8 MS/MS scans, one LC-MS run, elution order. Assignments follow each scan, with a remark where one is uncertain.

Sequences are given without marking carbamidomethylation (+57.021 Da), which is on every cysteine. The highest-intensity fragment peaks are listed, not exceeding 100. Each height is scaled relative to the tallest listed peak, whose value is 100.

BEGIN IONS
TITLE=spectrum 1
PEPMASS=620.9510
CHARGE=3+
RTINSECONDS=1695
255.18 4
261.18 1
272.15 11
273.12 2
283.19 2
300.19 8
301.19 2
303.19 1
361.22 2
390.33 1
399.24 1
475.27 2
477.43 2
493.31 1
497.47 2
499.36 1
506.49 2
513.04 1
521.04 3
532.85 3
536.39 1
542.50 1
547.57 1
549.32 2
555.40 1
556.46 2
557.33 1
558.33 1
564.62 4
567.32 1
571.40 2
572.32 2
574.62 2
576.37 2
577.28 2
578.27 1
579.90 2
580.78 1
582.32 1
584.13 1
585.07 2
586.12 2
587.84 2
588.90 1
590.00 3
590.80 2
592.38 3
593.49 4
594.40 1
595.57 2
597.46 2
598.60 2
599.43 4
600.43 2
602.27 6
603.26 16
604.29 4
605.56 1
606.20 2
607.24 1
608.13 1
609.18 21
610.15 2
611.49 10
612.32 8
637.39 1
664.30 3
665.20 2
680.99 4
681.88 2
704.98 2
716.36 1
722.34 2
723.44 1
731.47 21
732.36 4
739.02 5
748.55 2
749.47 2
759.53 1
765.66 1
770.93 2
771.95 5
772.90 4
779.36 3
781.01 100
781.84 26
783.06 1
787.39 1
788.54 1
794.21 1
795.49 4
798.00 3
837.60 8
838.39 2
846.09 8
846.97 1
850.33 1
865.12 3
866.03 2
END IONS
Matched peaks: 549.32 -> y4; 664.30 -> y5; 579.90 -> y10++; 680.99 -> y12++; 731.47 -> y13++; 781.01 -> y14++; 837.60 -> y15++; 300.19 -> b2; 272.15 -> a2; 665.20 -> y5 iso1
Peptide candidates:
- WIVTSDHGNADDM(ox)VQR selected as M+1, probability 99%
Neutral mass: 1859.831 Da (M+1 peak); Stretches of unproven order: S5-D6, H7-D11, M13-R16

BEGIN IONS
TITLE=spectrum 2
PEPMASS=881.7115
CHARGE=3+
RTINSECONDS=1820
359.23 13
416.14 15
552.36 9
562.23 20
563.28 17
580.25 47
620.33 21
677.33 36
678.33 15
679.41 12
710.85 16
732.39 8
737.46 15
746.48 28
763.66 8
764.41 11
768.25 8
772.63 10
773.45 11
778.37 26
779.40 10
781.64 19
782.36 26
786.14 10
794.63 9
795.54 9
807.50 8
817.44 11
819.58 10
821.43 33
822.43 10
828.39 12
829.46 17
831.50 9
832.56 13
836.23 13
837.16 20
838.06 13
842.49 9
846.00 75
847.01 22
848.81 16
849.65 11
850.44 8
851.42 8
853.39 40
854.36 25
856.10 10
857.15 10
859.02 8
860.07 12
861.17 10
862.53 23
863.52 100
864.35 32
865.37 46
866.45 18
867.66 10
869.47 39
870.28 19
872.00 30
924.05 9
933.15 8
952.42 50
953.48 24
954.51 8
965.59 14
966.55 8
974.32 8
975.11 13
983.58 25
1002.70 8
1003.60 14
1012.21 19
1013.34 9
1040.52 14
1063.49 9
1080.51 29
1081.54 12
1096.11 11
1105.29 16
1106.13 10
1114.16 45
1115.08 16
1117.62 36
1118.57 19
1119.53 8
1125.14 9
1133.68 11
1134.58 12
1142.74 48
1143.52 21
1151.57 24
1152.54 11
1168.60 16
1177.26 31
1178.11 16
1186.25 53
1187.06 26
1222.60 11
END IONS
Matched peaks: 359.23 -> y3; 416.14 -> y4; 563.28 -> y5; 620.33 -> y6; 677.33 -> y7; 778.37 -> y8; 865.37 -> y9; 952.42 -> y10; 1080.51 -> y11; 1151.57 -> y12; 1222.60 -> y13; 1117.62 -> y22++; 710.85 -> b13++; 746.48 -> b14++; 846.00 -> b16++; 933.15 -> b18++; 983.58 -> b19++; 1114.16 -> b22++; 1142.74 -> b23++; 1186.25 -> b24++; 1063.49 -> y11-NH3; 1002.70 -> b20-H2O++; 678.33 -> y7 iso1; 779.40 -> y8 iso1; 866.45 -> y9 iso1; 953.48 -> y10 iso1; 1081.54 -> y11 iso1; 1152.54 -> y12 iso1
Peptide candidates:
- GFGM(ox)HDASTQDEQAAQSSTGGFGSPR selected as M+1, probability 99%
Neutral mass: 2642.113 Da (M+1 peak); Stretches of unproven order: G1-M4, H5-Q13, P25-R26

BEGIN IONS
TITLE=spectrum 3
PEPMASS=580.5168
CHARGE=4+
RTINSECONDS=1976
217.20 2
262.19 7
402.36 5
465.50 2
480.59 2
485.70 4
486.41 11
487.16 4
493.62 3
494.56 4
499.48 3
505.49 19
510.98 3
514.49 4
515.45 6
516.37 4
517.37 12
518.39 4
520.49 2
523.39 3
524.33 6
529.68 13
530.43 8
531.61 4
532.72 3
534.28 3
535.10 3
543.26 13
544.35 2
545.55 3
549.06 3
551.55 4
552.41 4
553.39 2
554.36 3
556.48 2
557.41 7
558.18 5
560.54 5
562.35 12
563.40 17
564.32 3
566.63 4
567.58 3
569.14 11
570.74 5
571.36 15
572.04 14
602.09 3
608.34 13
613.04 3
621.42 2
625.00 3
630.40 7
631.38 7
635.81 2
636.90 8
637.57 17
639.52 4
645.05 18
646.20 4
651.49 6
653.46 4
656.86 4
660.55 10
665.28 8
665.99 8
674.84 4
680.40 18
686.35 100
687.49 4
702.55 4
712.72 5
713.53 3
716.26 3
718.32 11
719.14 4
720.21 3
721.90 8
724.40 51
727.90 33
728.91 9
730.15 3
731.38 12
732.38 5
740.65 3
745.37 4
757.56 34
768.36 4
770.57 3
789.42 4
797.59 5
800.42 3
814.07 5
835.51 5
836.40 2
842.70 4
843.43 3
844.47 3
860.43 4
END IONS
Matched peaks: 517.37 -> y4; 630.40 -> y5; 731.38 -> y6; 860.43 -> y7; 645.05 -> y10++; 543.26 -> y13+++; 562.35 -> y14+++; 608.34 -> y15+++; 686.35 -> y17+++; 724.40 -> y18+++; 262.19 -> b2; 665.28 -> b11++; 529.68 -> b13+++; 563.40 -> y9++ or b14+++; 518.39 -> y4 iso1; 732.38 -> y6 iso1
Peptide candidates:
- FNFSHGSHDYHQETLDNLR selected as M+2, probability 99%
Neutral mass: 2318.038 Da (M+2 peak); Stretches of unproven order: F3-S4, S7-D9, Y10-H11, D16-R19

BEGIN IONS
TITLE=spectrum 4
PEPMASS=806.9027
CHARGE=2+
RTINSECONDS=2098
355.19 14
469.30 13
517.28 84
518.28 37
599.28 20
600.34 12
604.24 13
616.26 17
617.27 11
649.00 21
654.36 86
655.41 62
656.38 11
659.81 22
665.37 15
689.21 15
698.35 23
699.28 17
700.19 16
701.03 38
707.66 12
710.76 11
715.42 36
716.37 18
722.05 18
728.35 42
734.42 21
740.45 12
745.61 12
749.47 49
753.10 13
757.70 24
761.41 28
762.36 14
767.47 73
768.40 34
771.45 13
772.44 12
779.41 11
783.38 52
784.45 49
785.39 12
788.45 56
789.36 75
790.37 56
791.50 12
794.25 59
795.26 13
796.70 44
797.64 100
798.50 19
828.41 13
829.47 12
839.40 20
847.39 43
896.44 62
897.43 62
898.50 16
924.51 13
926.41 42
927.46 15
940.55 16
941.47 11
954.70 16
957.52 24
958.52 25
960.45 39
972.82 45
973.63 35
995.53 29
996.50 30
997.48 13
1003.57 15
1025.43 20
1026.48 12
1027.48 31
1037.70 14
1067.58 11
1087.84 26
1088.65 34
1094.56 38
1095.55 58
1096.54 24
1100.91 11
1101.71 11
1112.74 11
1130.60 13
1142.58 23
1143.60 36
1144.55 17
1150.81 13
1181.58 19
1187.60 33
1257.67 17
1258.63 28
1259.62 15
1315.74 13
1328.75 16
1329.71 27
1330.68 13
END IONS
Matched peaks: 517.28 -> y5; 654.36 -> y6; 783.38 -> y7; 896.44 -> y8; 995.53 -> y9; 1142.58 -> y10; 1257.67 -> y11; 1328.75 -> y12; 469.30 -> b5; 616.26 -> b6; 715.42 -> b7; 828.41 -> b8; 957.52 -> b9; 1094.56 -> b10; 599.28 -> b6-NH3; 698.35 -> b7-NH3; 796.70 -> p-H2O++; 518.28 -> y5 iso1; 716.37 -> b7 iso1
Peptide candidates:
- NPAADFVLEHPSASR selected as M+2, probability 95%
- N(deam)PAADFVLEHPSASR selected as M+1, probability 5%
Deamidation and a 13C precursor both add about 1 Da.
Neutral mass: 1611.791 Da (M+2 peak); Stretches of unproven order: N1-A3, P11-R15

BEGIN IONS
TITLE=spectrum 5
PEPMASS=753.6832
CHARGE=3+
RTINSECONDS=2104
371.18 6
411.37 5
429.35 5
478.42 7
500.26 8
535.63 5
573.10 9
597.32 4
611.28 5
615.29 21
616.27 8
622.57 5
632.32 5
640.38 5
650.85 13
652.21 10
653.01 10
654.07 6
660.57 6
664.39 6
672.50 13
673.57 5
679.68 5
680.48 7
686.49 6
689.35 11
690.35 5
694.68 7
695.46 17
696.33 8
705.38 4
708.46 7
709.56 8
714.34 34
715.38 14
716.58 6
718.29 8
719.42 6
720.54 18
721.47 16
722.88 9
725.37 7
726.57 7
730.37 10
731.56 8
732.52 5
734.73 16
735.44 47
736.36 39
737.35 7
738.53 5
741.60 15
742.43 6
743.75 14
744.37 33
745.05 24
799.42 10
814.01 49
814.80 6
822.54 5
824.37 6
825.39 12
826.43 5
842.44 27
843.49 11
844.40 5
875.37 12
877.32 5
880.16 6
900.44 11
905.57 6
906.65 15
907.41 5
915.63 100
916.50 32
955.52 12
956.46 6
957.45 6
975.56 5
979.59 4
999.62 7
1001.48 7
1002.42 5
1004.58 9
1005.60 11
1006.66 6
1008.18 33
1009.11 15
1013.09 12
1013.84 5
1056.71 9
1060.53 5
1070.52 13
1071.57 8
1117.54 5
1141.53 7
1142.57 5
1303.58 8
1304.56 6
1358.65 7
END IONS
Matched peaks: 371.18 -> y3; 500.26 -> y4; 615.29 -> y5; 714.34 -> y6; 842.44 -> y7; 955.52 -> y8; 1070.52 -> y9; 1141.53 -> y10; 1358.65 -> y12; 730.37 -> y13++; 915.63 -> y16++; 979.59 -> y17++; 1008.18 -> y18++; 672.50 -> y18+++; 429.35 -> b4; 799.42 -> b7; 900.44 -> b8; 957.45 -> b9; 1117.54 -> b10; 1303.58 -> b12; 652.21 -> b12++; 822.54 -> b15++; 1013.09 -> b18++; 1056.71 -> b19++; 597.32 -> y5-H2O; 824.37 -> y7-H2O; 825.39 -> y7-NH3; 906.65 -> y16-H2O++; 616.27 -> y5 iso1; 715.38 -> y6 iso1; 826.43 -> y7-NH3 iso1; 843.49 -> y7 iso1; 956.46 -> y8 iso1; 1071.57 -> y9 iso1; 1142.57 -> y10 iso1; 1304.56 -> b12 iso1
Peptide candidates:
- GWGKPCITGCADLQVDEHSK selected as M+1, probability 99%
Neutral mass: 2258.028 Da (M+1 peak); Stretches of unproven order: G1-W2, P5-I7

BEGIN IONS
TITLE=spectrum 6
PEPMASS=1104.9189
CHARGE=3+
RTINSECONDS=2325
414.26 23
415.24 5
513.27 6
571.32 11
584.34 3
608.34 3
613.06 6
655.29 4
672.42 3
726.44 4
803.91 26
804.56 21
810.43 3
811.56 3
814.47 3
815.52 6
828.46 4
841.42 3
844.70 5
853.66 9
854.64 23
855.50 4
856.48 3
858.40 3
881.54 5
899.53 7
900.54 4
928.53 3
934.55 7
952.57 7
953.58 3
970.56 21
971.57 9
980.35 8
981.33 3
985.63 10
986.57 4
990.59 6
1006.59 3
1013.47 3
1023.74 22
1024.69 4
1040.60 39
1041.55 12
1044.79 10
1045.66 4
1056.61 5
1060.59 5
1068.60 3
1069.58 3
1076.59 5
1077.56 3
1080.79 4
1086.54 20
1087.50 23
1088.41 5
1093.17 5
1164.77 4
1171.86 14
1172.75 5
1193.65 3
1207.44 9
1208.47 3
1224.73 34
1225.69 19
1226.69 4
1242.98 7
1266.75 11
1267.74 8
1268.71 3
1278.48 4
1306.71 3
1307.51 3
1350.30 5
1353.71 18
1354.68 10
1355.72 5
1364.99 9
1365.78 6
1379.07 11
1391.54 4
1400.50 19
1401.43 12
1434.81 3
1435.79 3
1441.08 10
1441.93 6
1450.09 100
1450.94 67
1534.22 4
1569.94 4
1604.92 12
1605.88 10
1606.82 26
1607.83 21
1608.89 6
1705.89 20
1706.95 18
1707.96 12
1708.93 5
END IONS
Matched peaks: 414.26 -> y4; 513.27 -> y5; 584.34 -> y6; 726.44 -> y8; 841.42 -> y9; 928.53 -> y10; 985.63 -> y11; 1056.61 -> y12; 1224.73 -> y14; 1353.71 -> y15; 1606.82 -> y18; 803.91 -> y18++; 854.64 -> y19++; 1023.74 -> y23++; 1171.86 -> y26++; 1207.44 -> y27++; 1306.71 -> y30++; 1350.30 -> y31++; 1379.07 -> y32++; 828.46 -> b11; 899.53 -> b12; 970.56 -> b13; 1266.75 -> b16; 1604.92 -> b20; 1705.89 -> b21; 853.66 -> b21++; 1044.79 -> b25++; 1093.17 -> b26++; 1364.99 -> b33++; 1400.50 -> b34++; 1450.09 -> b35++; 1435.79 -> y16-NH3; 810.43 -> b11-H2O; 881.54 -> b12-H2O; 672.42 -> a9; 415.24 -> y4 iso1; 900.54 -> b12 iso1; 971.57 -> b13 iso1; 986.57 -> y11 iso1; 1225.69 -> y14 iso1; 1267.74 -> b16 iso1; 1354.68 -> y15 iso1; 1607.83 -> y18 iso1; 1706.95 -> b21 iso1
Peptide candidates:
- TAAAAAVGSGAAAKPAPAGITPGVEPAAGSDAAAVPAAR selected as M+1, probability 99%
Neutral mass: 3311.735 Da (M+1 peak); Stretches of unproven order: T1-V7, G10-A11, K14-A16, P17-I20, P22-V24, P36-R39

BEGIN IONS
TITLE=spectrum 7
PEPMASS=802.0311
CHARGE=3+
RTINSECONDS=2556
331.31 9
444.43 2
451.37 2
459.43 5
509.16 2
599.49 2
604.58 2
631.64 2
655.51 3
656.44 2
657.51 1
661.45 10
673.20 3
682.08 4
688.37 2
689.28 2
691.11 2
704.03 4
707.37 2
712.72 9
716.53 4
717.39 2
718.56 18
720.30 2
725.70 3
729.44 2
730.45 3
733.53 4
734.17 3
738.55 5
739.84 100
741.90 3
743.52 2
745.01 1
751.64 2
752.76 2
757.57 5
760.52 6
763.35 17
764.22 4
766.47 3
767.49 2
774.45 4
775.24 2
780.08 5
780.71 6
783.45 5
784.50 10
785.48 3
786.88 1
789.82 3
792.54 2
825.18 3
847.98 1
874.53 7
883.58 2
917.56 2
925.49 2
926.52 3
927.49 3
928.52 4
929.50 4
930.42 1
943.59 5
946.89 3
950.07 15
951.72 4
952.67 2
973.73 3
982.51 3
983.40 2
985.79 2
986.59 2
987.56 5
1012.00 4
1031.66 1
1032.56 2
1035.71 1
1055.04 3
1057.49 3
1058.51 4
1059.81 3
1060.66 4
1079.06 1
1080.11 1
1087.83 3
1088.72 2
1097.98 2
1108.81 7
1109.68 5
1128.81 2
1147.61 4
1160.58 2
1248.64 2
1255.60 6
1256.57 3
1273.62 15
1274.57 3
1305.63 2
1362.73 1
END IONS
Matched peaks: 739.84 -> y18+++; 763.35 -> y19+++
Peptide candidates:
- DAPGCHEFLLMDDGKWM(ox)HVK selected as M+2, probability 70%
- DAPGCHEFLLM(ox)DDGKWMHVK selected as M+2, probability 15%
The peaks do not settle the modification site.
Neutral mass: 2403.071 Da (M+2 peak)

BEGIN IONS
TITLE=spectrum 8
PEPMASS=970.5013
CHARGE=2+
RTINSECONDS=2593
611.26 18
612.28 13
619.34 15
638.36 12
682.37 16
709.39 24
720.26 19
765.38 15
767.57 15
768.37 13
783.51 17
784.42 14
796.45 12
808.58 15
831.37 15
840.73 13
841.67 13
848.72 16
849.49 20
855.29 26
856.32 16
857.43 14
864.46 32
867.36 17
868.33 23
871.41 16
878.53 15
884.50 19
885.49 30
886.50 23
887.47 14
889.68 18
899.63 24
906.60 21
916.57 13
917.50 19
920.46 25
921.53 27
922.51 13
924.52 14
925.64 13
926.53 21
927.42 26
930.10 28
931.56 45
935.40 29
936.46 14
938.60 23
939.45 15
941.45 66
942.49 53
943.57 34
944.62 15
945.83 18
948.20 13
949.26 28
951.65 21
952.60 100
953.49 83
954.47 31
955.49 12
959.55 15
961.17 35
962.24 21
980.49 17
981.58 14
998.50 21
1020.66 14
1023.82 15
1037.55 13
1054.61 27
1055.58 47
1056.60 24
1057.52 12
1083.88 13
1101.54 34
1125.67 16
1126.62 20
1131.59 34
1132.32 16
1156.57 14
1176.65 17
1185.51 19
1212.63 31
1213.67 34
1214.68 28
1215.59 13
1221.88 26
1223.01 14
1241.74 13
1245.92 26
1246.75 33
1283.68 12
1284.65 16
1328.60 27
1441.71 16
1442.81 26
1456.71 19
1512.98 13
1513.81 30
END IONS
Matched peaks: 611.26 -> y5; 682.37 -> y6; 783.51 -> y7; 884.50 -> y8; 941.45 -> y9; 1054.61 -> y10; 1125.67 -> y11; 1212.63 -> y12; 1283.68 -> y13; 1441.71 -> y15; 885.49 -> b12; 998.50 -> b13; 1055.58 -> b14; 1156.57 -> b15; 765.38 -> y7-H2O; 638.36 -> b9-H2O; 709.39 -> b10-H2O; 796.45 -> b11-H2O; 980.49 -> b13-H2O; 1037.55 -> b14-H2O or y10-NH3; 961.17 -> p-H2O++; 1056.60 -> b14 iso1
Peptide candidates:
- AAAGGVAGTASAIGTTATTYAR selected as M+1, probability 99%
Neutral mass: 1938.988 Da (M+1 peak); Stretches of unproven order: A1-A7, G8-T9, T18-R22

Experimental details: Sampled organism(s): Chlamydomonas reinhardtii. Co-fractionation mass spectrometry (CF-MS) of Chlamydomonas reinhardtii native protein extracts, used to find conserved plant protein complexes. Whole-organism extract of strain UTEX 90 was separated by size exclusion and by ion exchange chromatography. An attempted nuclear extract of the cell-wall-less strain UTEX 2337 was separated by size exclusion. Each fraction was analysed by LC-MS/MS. Recorded for this sample: run type: fraction series; material: whole cells; fraction: 50. Peptides were generated by digestion with trypsin. Method used for fragmentation: CID. Fragments were measured at unit resolution, so match them within 0.5 m/z.